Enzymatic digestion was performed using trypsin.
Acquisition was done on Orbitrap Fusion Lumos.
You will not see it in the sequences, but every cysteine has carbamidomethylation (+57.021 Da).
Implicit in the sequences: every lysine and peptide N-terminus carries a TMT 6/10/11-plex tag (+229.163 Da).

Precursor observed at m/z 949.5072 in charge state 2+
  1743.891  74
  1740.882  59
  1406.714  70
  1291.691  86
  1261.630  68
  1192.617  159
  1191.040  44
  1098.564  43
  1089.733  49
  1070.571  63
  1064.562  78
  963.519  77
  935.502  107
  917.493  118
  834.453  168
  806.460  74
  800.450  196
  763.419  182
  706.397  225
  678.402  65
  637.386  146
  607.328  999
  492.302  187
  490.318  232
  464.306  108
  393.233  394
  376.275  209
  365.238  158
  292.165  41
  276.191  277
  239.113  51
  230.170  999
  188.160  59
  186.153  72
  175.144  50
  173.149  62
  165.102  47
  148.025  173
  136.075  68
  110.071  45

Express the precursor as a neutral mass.
The value is 1897.000 Da, the product of (m/z − 1.00728) and 2.

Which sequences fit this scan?
YVDVGATYYFNK (very strong)

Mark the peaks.
230.170 → whole tag
607.328 → b(3)
393.233 → b(1)
490.318 → y(2)
706.397 → b(4)
376.275 → y(1)
800.450 → y(4)
492.302 → b(2)
763.419 → b(5)
834.453 → b(6)
1192.617 → y(8)
365.238 → a(1)
637.386 → y(3)
917.493 → b(7)-H2O
464.306 → a(2)
935.502 → b(7)
1291.691 → y(9)
1064.562 → y(6)
963.519 → y(5)
806.460 → a(6)
1406.714 → y(10)
1261.630 → b(9)
136.075 → imm. Y
678.402 → a(4)
1070.571 → a(8)
1098.564 → b(8)

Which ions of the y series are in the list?
y1, y2, y3, y4, y5, y6, y8, y9 and y10.

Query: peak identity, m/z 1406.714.
The peak at m/z 1406.714 is y(10): the last 10 residues (DVGATYYFNK), charge 1+.